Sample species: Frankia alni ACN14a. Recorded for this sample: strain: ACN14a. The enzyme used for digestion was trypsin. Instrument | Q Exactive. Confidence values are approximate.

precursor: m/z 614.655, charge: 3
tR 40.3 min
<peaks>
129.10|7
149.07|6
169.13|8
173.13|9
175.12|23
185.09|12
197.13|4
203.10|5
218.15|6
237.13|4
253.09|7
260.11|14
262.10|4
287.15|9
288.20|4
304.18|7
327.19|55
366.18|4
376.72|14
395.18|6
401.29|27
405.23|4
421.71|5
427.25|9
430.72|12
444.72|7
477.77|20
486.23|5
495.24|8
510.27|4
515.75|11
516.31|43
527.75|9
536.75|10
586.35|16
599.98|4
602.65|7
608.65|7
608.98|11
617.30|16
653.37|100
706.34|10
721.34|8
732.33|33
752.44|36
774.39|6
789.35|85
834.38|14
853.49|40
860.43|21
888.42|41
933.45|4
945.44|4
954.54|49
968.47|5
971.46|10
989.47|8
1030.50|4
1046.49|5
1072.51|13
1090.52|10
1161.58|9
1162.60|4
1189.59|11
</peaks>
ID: FRTPDDGVTTVHDLIR [99%]
Calculated monoisotopic mass: 1840.9432 Da
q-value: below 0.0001
Protein: Glutamate--tRNA ligase (gltX, Q0RF57)
Residues whose order the peaks leave open: F1-R2, P4-D5
Annotation:
175.12 → y1
185.09 → int TT-H2O
203.10 → int TT
237.13 → int VH
253.09 → int HD
287.15 → b2-NH3
288.20 → y2
304.18 → b2
327.19 → y5^2
366.18 → int HDL
376.72 → y6^2
395.18 → b7^2
401.29 → y3
405.23 → b3
427.25 → y7^2
444.72 → b8^2
477.77 → y8^2
486.23 → b9-H2O^2
495.24 → b9^2
516.31 → y4
536.75 → b10-H2O^2
608.65 → prec-H2O^3
608.98 → prec-NH3^3
617.30 → b5
653.37 → y5
721.34 → b13^2
732.33 → b6
752.44 → y6
789.35 → b7
853.49 → y7
860.43 → a8
888.42 → b8
954.54 → y8
971.46 → b9-H2O
989.47 → b9
1072.51 → b10-H2O
1090.52 → b10
1161.58 → a11
1189.59 → b11